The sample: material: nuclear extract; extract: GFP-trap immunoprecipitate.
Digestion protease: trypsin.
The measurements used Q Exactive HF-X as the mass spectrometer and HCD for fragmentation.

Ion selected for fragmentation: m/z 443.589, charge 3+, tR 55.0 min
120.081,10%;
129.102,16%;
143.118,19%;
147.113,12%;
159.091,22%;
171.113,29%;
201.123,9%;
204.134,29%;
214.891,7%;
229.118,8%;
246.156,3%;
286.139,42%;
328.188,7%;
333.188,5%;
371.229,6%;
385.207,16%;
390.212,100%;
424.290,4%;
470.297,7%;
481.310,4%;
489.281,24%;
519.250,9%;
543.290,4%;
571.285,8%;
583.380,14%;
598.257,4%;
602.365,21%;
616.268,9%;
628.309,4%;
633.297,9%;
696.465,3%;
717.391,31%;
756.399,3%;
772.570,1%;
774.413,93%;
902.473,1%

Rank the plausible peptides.
KLLDLLNEGSAR
Confidence: 99%

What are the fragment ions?
246.156 = y2, 333.188 = y3, 390.212 = y4, 470.297 = b4, 519.250 = y5, 583.380 = b5, 616.268 = y6-NH3, 633.297 = y6, 696.465 = b6

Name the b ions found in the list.
b4, b5 and b6.